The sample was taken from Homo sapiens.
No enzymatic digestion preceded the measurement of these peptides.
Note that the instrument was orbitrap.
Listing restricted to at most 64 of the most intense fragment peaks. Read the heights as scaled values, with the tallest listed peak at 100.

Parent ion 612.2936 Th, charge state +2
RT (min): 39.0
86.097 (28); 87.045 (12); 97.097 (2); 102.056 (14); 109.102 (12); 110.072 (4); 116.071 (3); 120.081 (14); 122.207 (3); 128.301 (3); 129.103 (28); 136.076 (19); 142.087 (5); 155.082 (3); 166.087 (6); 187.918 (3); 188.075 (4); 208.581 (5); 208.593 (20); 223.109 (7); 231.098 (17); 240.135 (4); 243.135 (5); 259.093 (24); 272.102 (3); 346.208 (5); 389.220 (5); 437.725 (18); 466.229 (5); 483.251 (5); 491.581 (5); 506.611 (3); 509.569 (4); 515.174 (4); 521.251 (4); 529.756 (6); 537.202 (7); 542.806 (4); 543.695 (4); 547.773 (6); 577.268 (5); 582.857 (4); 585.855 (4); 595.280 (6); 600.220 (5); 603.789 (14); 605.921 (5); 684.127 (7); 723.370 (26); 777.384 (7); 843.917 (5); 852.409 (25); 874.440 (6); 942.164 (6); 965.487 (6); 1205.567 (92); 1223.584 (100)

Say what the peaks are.
86.10 imm. L/I; 102.06 a1+; 120.08 imm. F; 166.09 y1+; 223.11 y2+; 231.10 a2+; 259.09 b2+; 466.23 y4+; 483.25 y8++; 529.76 b9++; 547.77 y9++; 577.27 y5-H2O+; 595.28 y5+; 603.79 precursor-NH3++; 723.37 y6+; 852.41 y7+; 965.49 y8+; 1223.58 precursor+

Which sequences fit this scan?
EELEKEKDGF
Chance of being right: 99%

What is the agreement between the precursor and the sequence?
Compared with the calculated m/z (612.2932), the error amounts to +0.7 ppm.